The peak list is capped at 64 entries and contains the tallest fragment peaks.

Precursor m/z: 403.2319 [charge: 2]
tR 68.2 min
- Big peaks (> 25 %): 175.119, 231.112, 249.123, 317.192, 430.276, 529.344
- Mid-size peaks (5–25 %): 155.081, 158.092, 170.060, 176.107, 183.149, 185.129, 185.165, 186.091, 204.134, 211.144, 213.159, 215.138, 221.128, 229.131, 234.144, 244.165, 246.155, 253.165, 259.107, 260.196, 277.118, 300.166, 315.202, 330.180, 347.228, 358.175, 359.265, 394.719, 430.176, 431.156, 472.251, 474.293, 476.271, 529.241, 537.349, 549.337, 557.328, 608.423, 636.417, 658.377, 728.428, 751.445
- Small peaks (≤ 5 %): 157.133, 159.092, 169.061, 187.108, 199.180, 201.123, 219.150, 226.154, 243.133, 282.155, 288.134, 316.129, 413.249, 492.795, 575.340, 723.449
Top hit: EFVLAAR
Estimated probability: 99%
Calculated mass: 804.4494 Da
Mass error: -0.2 ppm
Intensity explained: 50%
Bond coverage: 5 of 6
Source protein: Peptide/nickel/opine uptake family ABC transporter, permease protein (SPO2816, Q5LPN2)
Residues: 193-199
Species: Ruegeria pomeroyi
Measured neutral mass: 804.449 Da
What each peak is: y4 430.28, y3 317.19, y5 529.34, a2 249.12, y1 175.12, y2 246.16, int VL-CO 185.17, b2 277.12, y2-NH3 229.13, y1-NH3 158.09, y3-NH3 300.17, parent-NH3^2 394.72, b2-H2O 259.11, int VL 213.16, b3-H2O 358.18, int LA 185.13, y4-NH3 413.25, int LA-CO 157.13

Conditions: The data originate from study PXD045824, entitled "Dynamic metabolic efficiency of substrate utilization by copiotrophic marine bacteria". The study covers Alteromonas macleodii and Ruegeria pomeroyi DSS-3. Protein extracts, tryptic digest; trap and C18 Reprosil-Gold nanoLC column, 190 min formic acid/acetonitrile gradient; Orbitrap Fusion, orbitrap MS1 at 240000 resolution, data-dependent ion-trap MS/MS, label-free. The sample: strain: DSS-3; material: cells; medium: acetate. Proteins were subjected to digestion with trypsin. Run on Orbitrap Fusion.